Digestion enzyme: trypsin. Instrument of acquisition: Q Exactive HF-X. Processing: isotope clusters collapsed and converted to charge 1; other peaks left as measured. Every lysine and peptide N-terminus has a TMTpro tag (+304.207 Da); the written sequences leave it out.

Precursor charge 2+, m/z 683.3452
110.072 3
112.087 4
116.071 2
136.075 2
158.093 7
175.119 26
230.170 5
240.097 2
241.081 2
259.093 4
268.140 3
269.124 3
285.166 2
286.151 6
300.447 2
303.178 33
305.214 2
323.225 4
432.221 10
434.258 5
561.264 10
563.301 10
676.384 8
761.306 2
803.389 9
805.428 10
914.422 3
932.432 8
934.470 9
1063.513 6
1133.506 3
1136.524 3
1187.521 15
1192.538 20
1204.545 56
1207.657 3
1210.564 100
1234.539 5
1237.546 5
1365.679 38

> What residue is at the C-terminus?
It is arginine (R).

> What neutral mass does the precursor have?
Neutral mass = 2 × (m/z − 1.00728) = 1364.676 Da.

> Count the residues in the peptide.
Length: 8 residues.

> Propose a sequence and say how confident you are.
EELEEEQR - 0.99

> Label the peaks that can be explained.
y1+ (175.12), y2+ (303.18), y3+ (432.22), y4+ (561.26), y6+ (803.39), y7+ (932.43), b1+ (434.26), b2+ (563.30), b3+ (676.38), b4+ (805.43), b5+ (934.47), b6+ (1063.51), y1-NH3+ (158.09), y2-H2O+ (285.17), y2-NH3+ (286.15), y7-H2O+ (914.42), precursor+ (1365.68), immonium R-NH3 (112.09), whole tag (305.21)

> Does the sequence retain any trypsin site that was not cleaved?
The peptide contains none.